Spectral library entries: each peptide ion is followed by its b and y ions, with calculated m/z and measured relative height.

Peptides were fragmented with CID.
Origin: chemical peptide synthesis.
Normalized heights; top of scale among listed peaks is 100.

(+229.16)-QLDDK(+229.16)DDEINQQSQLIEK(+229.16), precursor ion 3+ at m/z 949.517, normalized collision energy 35
358.229	11	b1+
376.276	33	y1+
430.276	1	y5++
471.313	7	b2+
473.792	7	y6++
505.318	49	y2+
529.816	5	b5++
586.340	59	b3+
587.329	88	b6++
601.851	4	y8++
618.402	51	y3+
644.843	100	b7++
658.872	3	y9++
701.367	61	b4+
709.364	4	b8++
715.414	2	y10++
731.486	44	y4+
765.906	22	b9++
779.936	2	y11++
822.928	23	b10++
837.449	2	y12++
859.545	21	y5+
886.957	34	b11++
894.962	2	y13++
950.986	3	b12++
994.502	3	b13++
1058.625	59	b5+
1073.591	67	y14++
1074.636	45	y7+
1115.074	62	b15++
1131.105	68	y15++
1171.616	41	b16++
1173.652	10	b6+
1188.618	12	y16++
1202.694	10	y8+
1236.137	16	b17++
1245.160	19	y17++
1288.678	12	b7+
1316.737	20	y9+
1417.721	5	b8+
1429.821	6	y10+
1530.805	10	b9+
1558.864	25	y11+
1644.848	6	b10+
1673.891	13	y12+
1772.907	3	b11+
1788.918	1	y13+

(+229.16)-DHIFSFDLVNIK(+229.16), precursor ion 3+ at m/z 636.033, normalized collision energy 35
371.708	3	b4++
376.276	44	y1+
415.224	3	b5++
465.795	1	y6++
482.256	2	b2+
488.758	2	b6++
489.360	19	y2+
546.272	78	b7++
595.340	5	b3+
602.814	55	b8++
603.403	100	y3+
652.348	50	b9++
702.471	16	y4+
709.369	60	b10++
742.409	4	b4+
765.911	73	b11++
815.555	3	y5+
829.441	2	b5+
930.582	2	y6+
976.509	1	b6+
1091.536	2	b7+
1204.620	2	b8+

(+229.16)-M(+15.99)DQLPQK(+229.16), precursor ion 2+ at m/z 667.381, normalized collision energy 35
376.276	17	y1+
377.206	9	b1+
479.282	1	y6++
492.233	31	b2+
504.334	4	y2+
601.387	100	y3+
620.291	15	b3+
714.471	15	y4+
733.375	38	b4+
842.530	57	y5+
957.557	14	y6+
958.487	12	b6+

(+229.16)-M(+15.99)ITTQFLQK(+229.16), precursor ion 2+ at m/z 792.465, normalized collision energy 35
376.276	90	y1+
377.206	40	b1+
490.290	30	b2+
504.334	40	y2+
591.337	20	b3+
617.418	60	y3+
692.385	20	b4+
764.487	100	y4+
820.444	20	b5+
892.545	20	y5+
967.512	20	b6+
993.593	40	y6+
1080.596	30	b7+
1094.641	60	y7+
1207.725	50	y8+
1208.655	60	b8+

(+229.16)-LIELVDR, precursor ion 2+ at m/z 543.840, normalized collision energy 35
175.119	29	y1+
290.146	2	y2+
343.254	16	b1+
389.214	2	y3+
456.338	12	b2+
502.298	33	y4+
585.381	41	b3+
631.341	8	y5+
698.465	28	b4+
744.425	23	y6+
797.533	25	b5+
912.560	100	b6+

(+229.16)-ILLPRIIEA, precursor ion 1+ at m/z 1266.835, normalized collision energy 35
456.338	34	b2+
569.422	65	b3+
698.420	18	y6+
811.504	8	y7+
822.576	19	b5+
924.588	7	y8+
935.660	5	b6+
1048.744	10	b7+
1177.787	100	b8+

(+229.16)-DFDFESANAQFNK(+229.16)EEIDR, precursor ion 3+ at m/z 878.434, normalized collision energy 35
290.146	2	y2+
345.197	10	b1+
403.230	9	y3+
492.266	6	b2+
509.790	7	y6++
532.273	9	y4+
566.812	2	y7++
607.292	76	b3+
640.346	6	y8++
661.315	6	y5+
704.375	3	y9++
739.894	14	y10++
754.361	14	b4+
796.915	6	y11++
832.434	6	y12++
883.404	12	b5+
940.471	10	y14++
970.436	9	b6+
986.994	10	b13++
1014.005	100	y15++
1018.573	2	y6+
1041.473	10	b7+
1051.515	23	b14++
1071.519	9	y16++
1116.036	20	b15++
1132.616	5	y7+
1145.053	23	y17++
1155.516	8	b8+
1172.578	4	b16++
1226.553	5	b9+
1230.092	71	b17++
1279.684	7	y8+
1354.611	5	b10+
1407.743	3	y9+
1478.780	2	y10+
1501.680	2	b11+
1592.823	2	y11+
1615.723	1	b12+
1750.892	1	y13+